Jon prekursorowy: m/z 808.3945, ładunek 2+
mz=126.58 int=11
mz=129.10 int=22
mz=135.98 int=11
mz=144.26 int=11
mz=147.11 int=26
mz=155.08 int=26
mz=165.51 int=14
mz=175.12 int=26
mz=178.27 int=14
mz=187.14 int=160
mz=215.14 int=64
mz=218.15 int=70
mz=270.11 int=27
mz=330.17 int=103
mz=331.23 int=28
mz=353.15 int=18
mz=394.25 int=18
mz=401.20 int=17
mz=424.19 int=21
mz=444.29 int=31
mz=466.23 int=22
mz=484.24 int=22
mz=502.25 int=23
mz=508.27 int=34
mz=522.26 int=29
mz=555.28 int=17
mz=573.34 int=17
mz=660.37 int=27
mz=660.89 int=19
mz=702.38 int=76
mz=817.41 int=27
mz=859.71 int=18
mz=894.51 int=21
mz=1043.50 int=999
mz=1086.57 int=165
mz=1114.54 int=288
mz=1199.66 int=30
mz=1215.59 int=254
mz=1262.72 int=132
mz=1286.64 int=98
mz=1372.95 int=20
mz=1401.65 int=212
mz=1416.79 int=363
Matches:
- TLDATAPEDEEGIVR	99%
Elemental formula: C67H110N18O28; Calculated mass: 1614.7737 Da; Precursor error: +0.5 ppm; Matched intensity: 68%; Cleavages seen: 10 of 14; Observed mass: 1614.774 Da
Annotation: y1 (175.12); a2 (187.14); b2 (215.14); b3 (330.17); b4 (401.20); y4 (444.29); b5-18 (484.24); b5 (502.25); y9^2+ (522.26); b6-18 (555.28); y5 (573.34); y6 (702.38); y7 (817.41); y9 (1043.50); y10 (1114.54); y11 (1215.59); y12 (1286.64); y13 (1401.65)

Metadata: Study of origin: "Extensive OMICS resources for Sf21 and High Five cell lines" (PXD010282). Species in the dataset: Spodoptera frugiperda and Trichoplusia ni. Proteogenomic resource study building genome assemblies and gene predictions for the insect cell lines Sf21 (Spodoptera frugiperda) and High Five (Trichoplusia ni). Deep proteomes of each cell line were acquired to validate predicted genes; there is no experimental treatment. Recorded for this sample: strain: High Five; material: cells; extract: tryptic peptides, high pH reversed-phase prefractionated; method: MaxQuant Andromeda peak list, HCD FTMS. Protease for the digest: trypsin. Where isotope peaks gave a fragment's charge, it was converted to its singly charged m/z.